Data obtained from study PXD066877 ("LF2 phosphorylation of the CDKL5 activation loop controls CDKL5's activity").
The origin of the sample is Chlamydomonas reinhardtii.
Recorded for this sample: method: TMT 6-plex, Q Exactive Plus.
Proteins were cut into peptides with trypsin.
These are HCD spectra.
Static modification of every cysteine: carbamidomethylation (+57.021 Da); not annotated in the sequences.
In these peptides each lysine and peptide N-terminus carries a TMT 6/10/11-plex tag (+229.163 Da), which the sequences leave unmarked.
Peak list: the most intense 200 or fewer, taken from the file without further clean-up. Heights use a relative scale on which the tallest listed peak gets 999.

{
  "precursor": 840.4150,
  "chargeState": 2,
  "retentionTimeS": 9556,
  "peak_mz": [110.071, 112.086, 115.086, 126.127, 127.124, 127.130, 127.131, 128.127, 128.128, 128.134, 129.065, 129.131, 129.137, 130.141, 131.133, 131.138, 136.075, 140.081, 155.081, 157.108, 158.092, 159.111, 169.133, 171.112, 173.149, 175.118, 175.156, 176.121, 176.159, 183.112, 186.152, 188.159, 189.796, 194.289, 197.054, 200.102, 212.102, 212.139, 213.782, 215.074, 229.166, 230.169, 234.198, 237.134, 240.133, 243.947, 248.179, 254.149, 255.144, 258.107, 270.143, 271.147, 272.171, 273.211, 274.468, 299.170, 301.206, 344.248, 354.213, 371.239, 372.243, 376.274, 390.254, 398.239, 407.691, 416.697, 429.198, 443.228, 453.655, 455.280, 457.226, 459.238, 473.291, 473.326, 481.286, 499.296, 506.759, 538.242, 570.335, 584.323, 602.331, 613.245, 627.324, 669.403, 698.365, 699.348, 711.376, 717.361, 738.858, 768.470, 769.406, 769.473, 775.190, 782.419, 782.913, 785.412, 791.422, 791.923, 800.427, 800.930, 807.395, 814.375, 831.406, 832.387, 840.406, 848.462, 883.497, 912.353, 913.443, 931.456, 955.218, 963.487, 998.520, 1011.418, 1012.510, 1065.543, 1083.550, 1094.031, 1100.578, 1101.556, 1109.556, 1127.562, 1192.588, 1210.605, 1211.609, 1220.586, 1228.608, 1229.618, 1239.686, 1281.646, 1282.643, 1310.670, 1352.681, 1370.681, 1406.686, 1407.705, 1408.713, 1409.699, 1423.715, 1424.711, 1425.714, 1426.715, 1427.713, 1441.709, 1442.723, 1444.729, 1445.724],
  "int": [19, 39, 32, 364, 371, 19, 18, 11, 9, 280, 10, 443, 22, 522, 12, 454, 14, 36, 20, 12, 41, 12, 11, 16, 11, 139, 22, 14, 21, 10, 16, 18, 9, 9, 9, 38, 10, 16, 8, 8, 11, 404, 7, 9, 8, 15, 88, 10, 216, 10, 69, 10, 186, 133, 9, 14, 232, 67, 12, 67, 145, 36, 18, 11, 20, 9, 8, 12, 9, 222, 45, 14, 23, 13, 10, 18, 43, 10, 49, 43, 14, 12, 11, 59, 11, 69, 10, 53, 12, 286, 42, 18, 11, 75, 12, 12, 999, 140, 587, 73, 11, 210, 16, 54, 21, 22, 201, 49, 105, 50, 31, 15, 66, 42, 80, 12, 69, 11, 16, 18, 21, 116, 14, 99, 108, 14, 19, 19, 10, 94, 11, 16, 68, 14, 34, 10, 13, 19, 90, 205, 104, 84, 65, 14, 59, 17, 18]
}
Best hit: AAT[Phospho]EDDVVAQVPR
Posterior probability: 0.99
Elemental formula: C65[13C]4H116N18[15N]O27P
Calculated mass: 1678.8130 Da
Precursor mass error: +1.4 ppm
Matched intensity: 72%
Bond coverage: 12 of 12
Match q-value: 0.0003
Protein: Uncharacterized protein (CHLRE_03g153700v5, A0A2K3DVV8)
Location: 176-188
Protein's organism: Chlamydomonas reinhardtii
Peak identities: 791.422 -> precursor-H3PO4++, 130.141 -> reporter, 131.138 -> reporter, 129.131 -> reporter, 230.169 -> intact tag, 127.124 -> reporter, 126.127 -> reporter, 768.470 -> y7, 128.134 -> reporter, 301.206 -> b1, 455.280 -> b3-H3PO4, 255.144 -> y2-NH3, 814.375 -> b6-H3PO4, 883.497 -> y8, 272.171 -> y2, 372.243 -> b2, 791.923 -> precursor-H3PO4++ isotope, 175.118 -> y1, 273.211 -> a1, 1127.562 -> y10, 1211.609 -> b10-H3PO4, 913.443 -> b7-H3PO4, 1210.605 -> y11-H3PO4, 1281.646 -> y12-H3PO4, 1012.510 -> b8-H3PO4, 699.348 -> b5-H3PO4, 1083.550 -> b9-H3PO4, 371.239 -> y3, 344.248 -> a2, 998.520 -> y9, 669.403 -> y6, 912.353 -> b6, 570.335 -> y5, 584.323 -> b4-H3PO4, 1011.418 -> b7, 158.092 -> y1-NH3, 112.086 -> R-NH3 immonium, 200.102 -> int(AQ), 129.137 -> reporter, 840.406 -> precursor++, 1109.556 -> y10-H2O, 127.130 -> reporter, 499.296 -> y4, 769.473 -> y7 isotope, 127.131 -> reporter, 1310.670 -> b11-H3PO4, 171.112 -> int(VA), 831.406 -> precursor-H2O++, 299.170 -> int(VAQ), 176.121 -> y1 isotope, 131.133 -> reporter, 157.108 -> y1-H2O, 354.213 -> y3-NH3, 128.127 -> reporter, 1282.643 -> y12-H3PO4 isotope, 398.239 -> int(VVAQ), 481.286 -> y4-H2O, 128.128 -> reporter, 429.198 -> int(DDVV)